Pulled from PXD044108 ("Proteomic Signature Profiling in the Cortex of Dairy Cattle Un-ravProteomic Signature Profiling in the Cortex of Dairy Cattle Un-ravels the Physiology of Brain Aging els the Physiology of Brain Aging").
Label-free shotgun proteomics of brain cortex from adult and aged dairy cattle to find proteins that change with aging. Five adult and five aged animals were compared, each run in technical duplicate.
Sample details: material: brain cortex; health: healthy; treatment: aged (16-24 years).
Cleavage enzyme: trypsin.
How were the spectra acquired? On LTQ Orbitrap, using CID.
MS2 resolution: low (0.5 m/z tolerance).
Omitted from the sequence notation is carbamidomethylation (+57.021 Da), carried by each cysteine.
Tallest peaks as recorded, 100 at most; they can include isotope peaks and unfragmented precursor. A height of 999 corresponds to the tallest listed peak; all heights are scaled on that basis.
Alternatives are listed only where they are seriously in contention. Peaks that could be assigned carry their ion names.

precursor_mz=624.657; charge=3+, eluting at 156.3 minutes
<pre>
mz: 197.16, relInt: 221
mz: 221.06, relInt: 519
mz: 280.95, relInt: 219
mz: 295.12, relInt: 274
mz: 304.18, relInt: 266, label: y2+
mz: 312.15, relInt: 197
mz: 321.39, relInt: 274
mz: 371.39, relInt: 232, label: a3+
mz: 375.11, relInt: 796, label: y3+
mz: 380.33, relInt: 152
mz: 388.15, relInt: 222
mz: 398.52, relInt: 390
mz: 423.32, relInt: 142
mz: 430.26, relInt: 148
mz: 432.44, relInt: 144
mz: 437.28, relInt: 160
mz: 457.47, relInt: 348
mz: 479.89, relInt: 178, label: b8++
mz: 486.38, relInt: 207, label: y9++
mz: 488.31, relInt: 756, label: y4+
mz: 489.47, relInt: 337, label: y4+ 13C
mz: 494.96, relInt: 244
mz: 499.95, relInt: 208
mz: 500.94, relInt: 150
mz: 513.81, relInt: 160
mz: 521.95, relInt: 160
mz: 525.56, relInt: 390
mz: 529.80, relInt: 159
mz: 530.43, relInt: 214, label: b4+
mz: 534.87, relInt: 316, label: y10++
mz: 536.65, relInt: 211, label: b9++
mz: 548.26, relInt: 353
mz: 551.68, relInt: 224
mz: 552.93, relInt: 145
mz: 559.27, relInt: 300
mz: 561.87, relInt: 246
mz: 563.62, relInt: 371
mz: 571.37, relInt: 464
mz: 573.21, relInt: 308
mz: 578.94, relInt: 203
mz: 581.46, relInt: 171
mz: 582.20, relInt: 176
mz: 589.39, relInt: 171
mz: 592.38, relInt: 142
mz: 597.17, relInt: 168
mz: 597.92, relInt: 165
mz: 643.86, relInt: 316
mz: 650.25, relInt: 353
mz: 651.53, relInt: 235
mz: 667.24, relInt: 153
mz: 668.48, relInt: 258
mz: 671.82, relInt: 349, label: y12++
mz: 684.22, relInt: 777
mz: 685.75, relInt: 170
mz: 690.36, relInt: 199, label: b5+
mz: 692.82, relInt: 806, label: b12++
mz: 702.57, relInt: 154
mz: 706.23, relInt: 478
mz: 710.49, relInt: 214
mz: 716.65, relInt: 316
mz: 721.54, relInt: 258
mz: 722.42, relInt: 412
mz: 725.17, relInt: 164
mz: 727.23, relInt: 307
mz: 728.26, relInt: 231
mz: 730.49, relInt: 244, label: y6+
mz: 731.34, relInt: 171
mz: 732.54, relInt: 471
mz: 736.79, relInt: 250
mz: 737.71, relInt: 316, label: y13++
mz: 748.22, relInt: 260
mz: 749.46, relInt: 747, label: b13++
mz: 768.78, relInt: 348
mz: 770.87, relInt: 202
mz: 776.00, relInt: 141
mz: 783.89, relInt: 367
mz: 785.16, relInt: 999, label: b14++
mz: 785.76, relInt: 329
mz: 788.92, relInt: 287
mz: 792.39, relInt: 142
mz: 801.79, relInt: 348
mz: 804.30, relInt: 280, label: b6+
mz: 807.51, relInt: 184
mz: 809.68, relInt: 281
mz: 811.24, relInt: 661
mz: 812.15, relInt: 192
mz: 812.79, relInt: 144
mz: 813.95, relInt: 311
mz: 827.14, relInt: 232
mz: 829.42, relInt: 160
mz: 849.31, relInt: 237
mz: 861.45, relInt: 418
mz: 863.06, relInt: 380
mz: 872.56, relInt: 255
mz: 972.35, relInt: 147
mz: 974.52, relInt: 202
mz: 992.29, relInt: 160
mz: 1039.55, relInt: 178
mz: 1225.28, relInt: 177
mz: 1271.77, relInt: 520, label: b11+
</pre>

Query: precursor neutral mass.
The value is 1870.949 Da, the product of (m/z − 1.00728) and 3.

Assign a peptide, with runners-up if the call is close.
WLVMCNPGLAEIIAER
Assignment confidence: 0.99

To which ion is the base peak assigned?
m/z 785.16 is labelled b14++, which refers to the first 14 residues (WLVMCNPGLAEIIA), charge 2+.

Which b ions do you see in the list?
b4, b5, b6, b8, b9, b11, b12, b13 and b14.